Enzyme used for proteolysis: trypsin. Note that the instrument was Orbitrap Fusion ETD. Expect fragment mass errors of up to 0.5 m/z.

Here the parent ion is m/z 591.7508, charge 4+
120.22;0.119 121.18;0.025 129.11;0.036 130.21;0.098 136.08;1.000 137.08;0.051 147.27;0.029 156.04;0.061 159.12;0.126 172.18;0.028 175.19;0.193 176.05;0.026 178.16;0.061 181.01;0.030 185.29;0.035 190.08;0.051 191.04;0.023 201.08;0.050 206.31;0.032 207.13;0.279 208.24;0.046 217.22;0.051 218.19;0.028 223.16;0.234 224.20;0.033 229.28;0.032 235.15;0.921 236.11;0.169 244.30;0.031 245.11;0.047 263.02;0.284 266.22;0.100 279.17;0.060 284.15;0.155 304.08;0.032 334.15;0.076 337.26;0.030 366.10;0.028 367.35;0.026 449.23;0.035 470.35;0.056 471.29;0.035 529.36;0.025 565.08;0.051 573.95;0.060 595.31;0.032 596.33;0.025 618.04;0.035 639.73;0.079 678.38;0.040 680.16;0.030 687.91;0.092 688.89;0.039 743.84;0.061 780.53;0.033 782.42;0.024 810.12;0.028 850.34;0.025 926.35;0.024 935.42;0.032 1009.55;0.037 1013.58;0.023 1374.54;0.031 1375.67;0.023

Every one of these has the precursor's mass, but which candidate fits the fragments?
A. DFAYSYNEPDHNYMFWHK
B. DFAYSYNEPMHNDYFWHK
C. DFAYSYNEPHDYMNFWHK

Select B (DFAYSYNEPMHNDYFWHK).

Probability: 99%
Marked peaks: [(136.08, "Imm-Y"), (235.15, "a2"), (263.02, "b2"), (284.15, "y2"), (159.12, "Imm-W"), (120.22, "Imm-F"), (266.22, "y2-H2O"), (130.21, "y1-NH3"), (687.91, "y10++"), (334.15, "b3"), (573.95, "y8++"), (470.35, "y3"), (245.11, "b2-H2O"), (678.38, "b11++"), (1009.55, "y7"), (129.11, "y1-H2O"), (780.53, "y5"), (1374.54, "y10"), (147.27, "y1"), (1375.67, "y10 M+1")]